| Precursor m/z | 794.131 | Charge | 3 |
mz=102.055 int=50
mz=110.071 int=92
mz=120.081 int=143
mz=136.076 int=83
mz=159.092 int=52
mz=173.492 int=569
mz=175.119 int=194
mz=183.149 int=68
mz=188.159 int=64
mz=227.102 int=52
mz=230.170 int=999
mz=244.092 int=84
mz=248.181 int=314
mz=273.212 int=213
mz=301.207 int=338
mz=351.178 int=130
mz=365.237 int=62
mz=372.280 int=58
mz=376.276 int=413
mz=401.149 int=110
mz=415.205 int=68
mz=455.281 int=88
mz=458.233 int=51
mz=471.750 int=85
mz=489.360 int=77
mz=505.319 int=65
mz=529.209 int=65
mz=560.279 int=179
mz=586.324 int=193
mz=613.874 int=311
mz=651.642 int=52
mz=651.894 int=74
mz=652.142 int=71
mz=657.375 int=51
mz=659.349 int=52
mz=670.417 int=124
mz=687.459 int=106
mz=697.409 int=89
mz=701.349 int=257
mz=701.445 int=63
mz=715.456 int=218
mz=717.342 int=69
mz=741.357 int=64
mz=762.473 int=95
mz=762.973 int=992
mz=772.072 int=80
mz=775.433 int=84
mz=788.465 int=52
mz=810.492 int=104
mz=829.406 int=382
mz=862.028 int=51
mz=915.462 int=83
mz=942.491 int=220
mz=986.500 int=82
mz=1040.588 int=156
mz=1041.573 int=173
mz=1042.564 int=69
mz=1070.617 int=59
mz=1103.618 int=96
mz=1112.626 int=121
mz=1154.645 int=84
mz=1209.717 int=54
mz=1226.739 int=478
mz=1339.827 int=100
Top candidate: (+229.16)-APGMDQLVLPIK(+229.16)VPSSNR
Chance of being right: 99%
Modified residues: a TMT 6/10/11-plex tag on the N-terminus and a TMT 6/10/11-plex tag on K12 | Elemental formula: C100[13C]8H184N26[15N]2O29S | Monoisotopic mass: 2379.3714 Da | Bond coverage: 11 of 17 | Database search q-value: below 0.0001
Fragment annotation:
mz=102.055 int=50 [unknown]
mz=110.071 int=92 [unknown]
mz=120.081 int=143 [unknown]
mz=136.076 int=83 [unknown]
mz=159.092 int=52 [unknown]
mz=173.492 int=569 [unknown]
mz=175.119 int=194 [y1]
mz=183.149 int=68 [unknown]
mz=188.159 int=64 [unknown]
mz=227.102 int=52 [unknown]
mz=230.170 int=999 [whole tag]
mz=244.092 int=84 [unknown]
mz=248.181 int=314 [unknown]
mz=273.212 int=213 [a1]
mz=301.207 int=338 [b1]
mz=351.178 int=130 [unknown]
mz=365.237 int=62 [unknown]
mz=372.280 int=58 [unknown]
mz=376.276 int=413 [unknown]
mz=401.149 int=110 [int PGMD]
mz=415.205 int=68 [unknown]
mz=455.281 int=88 [b3]
mz=458.233 int=51 [unknown]
mz=471.750 int=85 [unknown]
mz=489.360 int=77 [unknown]
mz=505.319 int=65 [unknown]
mz=529.209 int=65 [int PGMDQ]
mz=560.279 int=179 [y5]
mz=586.324 int=193 [b4]
mz=613.874 int=311 [y9^2]
mz=651.642 int=52 [unknown]
mz=651.894 int=74 [unknown]
mz=652.142 int=71 [unknown]
mz=657.375 int=51 [unknown]
mz=659.349 int=52 [y6]
mz=670.417 int=124 [y10^2]
mz=687.459 int=106 [unknown]
mz=697.409 int=89 [unknown]
mz=701.349 int=257 [b5]
mz=701.445 int=63 [unknown]
mz=715.456 int=218 [unknown]
mz=717.342 int=69 [unknown]
mz=741.357 int=64 [unknown]
mz=762.473 int=95 [unknown]
mz=762.973 int=992 [unknown]
mz=772.072 int=80 [unknown]
mz=775.433 int=84 [unknown]
mz=788.465 int=52 [unknown]
mz=810.492 int=104 [unknown]
mz=829.406 int=382 [b6]
mz=862.028 int=51 [unknown]
mz=915.462 int=83 [unknown]
mz=942.491 int=220 [b7]
mz=986.500 int=82 [unknown]
mz=1040.588 int=156 [y17^2]
mz=1041.573 int=173 [unknown]
mz=1042.564 int=69 [unknown]
mz=1070.617 int=59 [unknown]
mz=1103.618 int=96 [unknown]
mz=1112.626 int=121 [unknown]
mz=1154.645 int=84 [b9]
mz=1209.717 int=54 [y9-NH3]
mz=1226.739 int=478 [y9]
mz=1339.827 int=100 [y10]

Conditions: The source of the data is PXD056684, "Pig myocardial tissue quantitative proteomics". The sample comes from Sus scrofa domesticus. Recorded for this sample: strain: Large White; material: myocardial tissue. The digesting enzyme was trypsin. Measured on Orbitrap Fusion (HCD).